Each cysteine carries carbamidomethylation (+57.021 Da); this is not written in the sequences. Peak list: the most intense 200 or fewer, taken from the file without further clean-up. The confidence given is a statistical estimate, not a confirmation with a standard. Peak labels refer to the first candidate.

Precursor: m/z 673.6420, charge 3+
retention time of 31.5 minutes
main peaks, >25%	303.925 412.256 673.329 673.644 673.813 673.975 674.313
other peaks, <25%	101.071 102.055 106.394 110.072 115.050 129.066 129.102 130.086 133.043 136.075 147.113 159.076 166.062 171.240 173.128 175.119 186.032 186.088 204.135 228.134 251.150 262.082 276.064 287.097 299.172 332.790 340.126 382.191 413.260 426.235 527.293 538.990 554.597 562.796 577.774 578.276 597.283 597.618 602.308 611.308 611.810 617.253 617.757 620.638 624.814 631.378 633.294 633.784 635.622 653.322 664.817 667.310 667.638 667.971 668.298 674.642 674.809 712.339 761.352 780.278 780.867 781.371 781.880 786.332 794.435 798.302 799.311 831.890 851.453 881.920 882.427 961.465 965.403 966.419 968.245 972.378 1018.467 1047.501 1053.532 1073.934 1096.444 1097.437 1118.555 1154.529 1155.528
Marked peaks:
- 147.11: y1
- 631.38: y5
- 794.44: y6
- 426.24: y7++
- 611.31: y11++
- 712.34: y13++
- 780.87: y14++
- 597.28: y17+++
- 635.62: y18+++
- 115.05: b2
- 287.10: b4
- 798.30: b9
- 129.10: y1-H2O
- 130.09: y1-NH3
- 602.31: y11-H2O++
- 340.13: b5-H2O
- 667.64: precursor-H2O+++
- 673.64: precursor+++
- 101.07: immonium Q
- 102.06: immonium E
- 110.07: immonium H
- 136.08: immonium Y
- 597.62: y17+++ iso1
- 611.81: y11++ iso1
- 667.97: precursor-H2O+++ iso1
- 673.98: precursor+++ iso1
- 674.31: precursor+++ iso2
- 674.64: precursor+++ iso3
- 781.37: y14++ iso1
- 799.31: b9 iso1
Top candidate: GGDGATHSDPASDGYKVQEK
Confidence: high, 99%
Molecular formula: C83H127N25O34; Calculated mass: 2017.8977 Da; Precursor error: +3.2 ppm; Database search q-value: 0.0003; Species: Mus musculus; Precursor neutral mass: 2017.904 Da; Residues whose order the peaks leave open: A5-T6, S8-D9, P10-D13, K16-E19

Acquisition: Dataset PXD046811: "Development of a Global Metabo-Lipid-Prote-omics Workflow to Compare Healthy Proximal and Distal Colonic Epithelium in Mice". Organism: Mus musculus. Experimental condition: genotype: wild type; health: healthy. Cleavage enzyme: trypsin. Instrument: Q Exactive HF-X (fragmentation by HCD).